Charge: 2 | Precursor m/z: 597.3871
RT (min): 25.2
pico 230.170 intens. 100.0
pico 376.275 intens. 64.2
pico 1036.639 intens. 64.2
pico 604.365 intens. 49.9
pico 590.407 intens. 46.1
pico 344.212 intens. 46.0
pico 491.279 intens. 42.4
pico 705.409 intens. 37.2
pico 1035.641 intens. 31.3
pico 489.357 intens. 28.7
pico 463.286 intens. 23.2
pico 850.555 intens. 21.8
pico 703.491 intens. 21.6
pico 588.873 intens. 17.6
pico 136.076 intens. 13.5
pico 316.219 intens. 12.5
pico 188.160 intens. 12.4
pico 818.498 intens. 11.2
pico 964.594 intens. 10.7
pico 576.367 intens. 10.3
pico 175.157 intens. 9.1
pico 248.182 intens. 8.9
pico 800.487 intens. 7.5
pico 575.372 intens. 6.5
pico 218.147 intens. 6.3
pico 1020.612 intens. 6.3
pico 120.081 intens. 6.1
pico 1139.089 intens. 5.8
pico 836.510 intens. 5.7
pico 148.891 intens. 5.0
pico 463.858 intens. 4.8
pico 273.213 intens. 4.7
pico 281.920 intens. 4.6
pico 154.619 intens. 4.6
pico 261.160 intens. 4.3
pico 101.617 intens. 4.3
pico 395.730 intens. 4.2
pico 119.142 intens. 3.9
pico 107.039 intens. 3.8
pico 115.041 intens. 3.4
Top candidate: [TMT6plex]-GFGLTLK[TMT6plex] (likely, 65%); alternatively [TMT6plex]-GGFLTLK[TMT6plex] (unlikely, 25%)
The peaks leave doubt about the order of one residue pair.
Measured neutral mass: 1192.760 Da
Identified fragments under the best match: 120.081 imm(F), 230.170 whole tag, 376.275 y1, 463.286 a3, 489.357 y2, 491.279 b3, 576.367 a4, 588.873 precursor-NH3++, 590.407 y3, 604.365 b4, 703.491 y4, 705.409 b5, 800.487 b6-H2O, 818.498 b6

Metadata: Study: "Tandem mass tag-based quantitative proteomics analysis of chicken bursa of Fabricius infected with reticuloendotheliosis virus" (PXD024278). Sample: Gallus gallus. The sample: strain: specific-pathogen-free chicken; material: bursa of Fabricius; fraction: 5. The digest was prepared with trypsin. The instrument was Q Exactive Plus, and the fragmentation method was HCD.